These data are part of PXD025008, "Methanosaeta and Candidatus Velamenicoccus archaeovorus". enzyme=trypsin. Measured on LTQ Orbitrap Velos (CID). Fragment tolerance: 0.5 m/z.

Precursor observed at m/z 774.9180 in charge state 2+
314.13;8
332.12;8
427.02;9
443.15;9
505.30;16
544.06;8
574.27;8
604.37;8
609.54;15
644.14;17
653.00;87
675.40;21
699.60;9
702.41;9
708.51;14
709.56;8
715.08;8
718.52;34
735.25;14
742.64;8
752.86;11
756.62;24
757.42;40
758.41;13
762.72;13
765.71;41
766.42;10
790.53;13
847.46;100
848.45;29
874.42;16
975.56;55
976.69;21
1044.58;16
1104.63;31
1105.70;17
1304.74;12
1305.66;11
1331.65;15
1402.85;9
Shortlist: {"LMSLEKGDAVTSVAK": 0.99}
Modifications: none
Molecular formula: C66H117N17O23S
Monoisotopic mass: 1547.8229 Da
Error: -0.9 ppm
Bond coverage: 12 of 14
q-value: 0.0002
Labelled peaks:
314.13;8 b3-H2O
332.12;8 b3
427.02;9 ?
443.15;9 ?
505.30;16 y5
544.06;8 ?
574.27;8 b5
604.37;8 y6
609.54;15 y12 2+
644.14;17 ?
653.00;87 y13 2+
675.40;21 y7
699.60;9 ?
702.41;9 b6
708.51;14 ?
709.56;8 ?
715.08;8 ?
718.52;34 y14 2+
735.25;14 ?
742.64;8 ?
752.86;11 ?
756.62;24 ?
757.42;40 ?
758.41;13 ?
762.72;13 ?
765.71;41 parent-H2O 2+
766.42;10 ?
790.53;13 y8
847.46;100 y9
848.45;29 y9 M+1
874.42;16 b8
975.56;55 y10
976.69;21 y10 M+1
1044.58;16 b10
1104.63;31 y11
1105.70;17 y11 M+1
1304.74;12 y13
1305.66;11 y13 M+1
1331.65;15 b13
1402.85;9 b14